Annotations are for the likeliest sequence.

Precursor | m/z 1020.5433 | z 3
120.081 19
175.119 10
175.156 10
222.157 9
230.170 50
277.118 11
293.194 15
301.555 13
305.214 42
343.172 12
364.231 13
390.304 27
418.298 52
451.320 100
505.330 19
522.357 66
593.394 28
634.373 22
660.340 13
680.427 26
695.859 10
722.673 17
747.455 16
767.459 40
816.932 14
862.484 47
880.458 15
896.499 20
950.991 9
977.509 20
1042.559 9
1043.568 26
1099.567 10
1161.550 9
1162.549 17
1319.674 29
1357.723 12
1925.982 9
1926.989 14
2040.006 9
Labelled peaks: 451.320 [y1], 522.357 [y2], 593.394 [y3], 680.427 [y4], 767.459 [y5], 896.499 [y6], 1043.568 [y7], 1357.723 [y11], 1099.567 [y19 2+], 418.298 [b1], 505.330 [b2], 634.373 [b3], 747.455 [b4], 862.484 [b5], 977.509 [b6], 1319.674 [b9], 660.340 [b9 2+], 695.859 [b10 2+], 880.458 [b14 2+], 390.304 [a1], 277.118 [internal-FE], 343.172 [internal-DRA], 120.081 [F immonium], 305.214 [intact tag]
Sequence: (tmtpro)-LSELDDRADALQAGASVFESSAAK(tmtpro), high, 99%
Modified residues: a TMTpro tag on the N-terminus and a TMTpro tag on K24
Molecular formula: C119[13C]14H217N31[15N]4O46
Cleavages seen: 17 of 23
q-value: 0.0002
From protein: Vesicle-associated membrane protein 1 (Vamp1, Q63666)
Order not shown by the fragments: R7-D9, L11-A13, A15-V17

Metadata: The sample analysed here came from Rattus norvegicus. The sample: material: whole brain. Digestion protease: trypsin. Acquired on Orbitrap Fusion with HCD.